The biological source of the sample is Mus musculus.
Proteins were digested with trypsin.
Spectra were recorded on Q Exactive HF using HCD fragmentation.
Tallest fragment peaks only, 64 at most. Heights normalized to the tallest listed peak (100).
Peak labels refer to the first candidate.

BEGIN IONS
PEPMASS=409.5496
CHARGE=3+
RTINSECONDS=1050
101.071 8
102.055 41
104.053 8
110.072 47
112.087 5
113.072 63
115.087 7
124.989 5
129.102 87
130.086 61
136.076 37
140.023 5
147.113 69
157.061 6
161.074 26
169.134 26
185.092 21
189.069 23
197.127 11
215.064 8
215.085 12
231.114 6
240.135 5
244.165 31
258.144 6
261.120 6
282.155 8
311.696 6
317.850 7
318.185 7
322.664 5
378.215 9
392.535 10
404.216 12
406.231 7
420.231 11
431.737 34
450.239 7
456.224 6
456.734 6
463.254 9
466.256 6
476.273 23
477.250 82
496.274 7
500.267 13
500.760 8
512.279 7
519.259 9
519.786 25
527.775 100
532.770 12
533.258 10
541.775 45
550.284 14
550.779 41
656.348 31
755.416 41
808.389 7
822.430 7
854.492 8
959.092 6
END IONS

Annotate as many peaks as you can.
147.113	y1+
656.348	y5+
755.416	y6+
378.215	y6++
854.492	y7+
476.273	y8++
317.850	y8+++
519.786	y9++
189.069	b2+
129.102	y1-H2O+
130.086	y1-NH3+
161.074	a2+
102.055	imm(E)
104.053	imm(M)
110.072	imm(H)
112.087	imm(R-NH3)
318.185	y8+++ isotope

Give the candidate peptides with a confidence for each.
GMSPVVSEHRK (prob. 99%)